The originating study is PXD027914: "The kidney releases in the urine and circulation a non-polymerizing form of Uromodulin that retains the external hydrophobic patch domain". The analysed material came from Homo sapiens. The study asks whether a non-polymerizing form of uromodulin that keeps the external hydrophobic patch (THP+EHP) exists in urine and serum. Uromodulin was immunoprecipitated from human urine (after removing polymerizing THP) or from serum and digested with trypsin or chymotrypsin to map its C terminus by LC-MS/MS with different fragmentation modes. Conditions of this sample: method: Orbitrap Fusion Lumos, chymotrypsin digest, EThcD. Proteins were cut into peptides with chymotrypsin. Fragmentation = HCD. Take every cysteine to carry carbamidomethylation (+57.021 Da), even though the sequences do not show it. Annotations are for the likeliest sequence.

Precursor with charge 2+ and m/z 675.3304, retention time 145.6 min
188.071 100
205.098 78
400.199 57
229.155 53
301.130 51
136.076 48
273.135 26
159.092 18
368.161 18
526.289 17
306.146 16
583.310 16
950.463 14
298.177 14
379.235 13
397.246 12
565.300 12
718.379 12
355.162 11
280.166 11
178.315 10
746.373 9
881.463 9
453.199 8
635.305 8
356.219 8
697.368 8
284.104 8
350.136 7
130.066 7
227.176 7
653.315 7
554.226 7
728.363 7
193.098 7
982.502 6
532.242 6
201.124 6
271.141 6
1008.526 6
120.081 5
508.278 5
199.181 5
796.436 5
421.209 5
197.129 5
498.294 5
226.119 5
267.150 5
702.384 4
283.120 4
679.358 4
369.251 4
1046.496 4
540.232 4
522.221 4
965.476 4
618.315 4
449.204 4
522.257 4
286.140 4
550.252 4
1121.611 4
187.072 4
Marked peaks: 205.098: y(1), 368.161: y(2), 554.226: y(4), 950.463: y(8), 301.130: b(2), 400.199: b(3), 697.368: b(6), 796.436: b(7), 982.502: b(9), 283.120: b(2)-H2O, 284.104: b(2)-NH3, 679.358: b(6)-H2O, 965.476: b(9)-NH3, 273.135: a(2), 187.072: internal EG, 197.129: internal VP, 201.124: internal VT, 280.166: internal PVT-H2O, 286.140: internal VEG, 298.177: internal PVT, 350.136: internal EGY, 397.246: internal VPVT, 449.204: internal VEGY, 526.289: internal PVTVE, 583.310: internal PVTVEG, 136.076: imm(Y), 159.092: imm(W)
Sequences that fit:
  NWVPVTVEGYW | 99%
Modified residues: none
Chemical formula: C66H88N14O17
Calculated monoisotopic mass: 1348.6452 Da
Error: +0.8 ppm
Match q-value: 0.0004
Observed mass: 1348.646 Da
Residues whose order the peaks leave open: N1-W2, P4-T6, E8-G9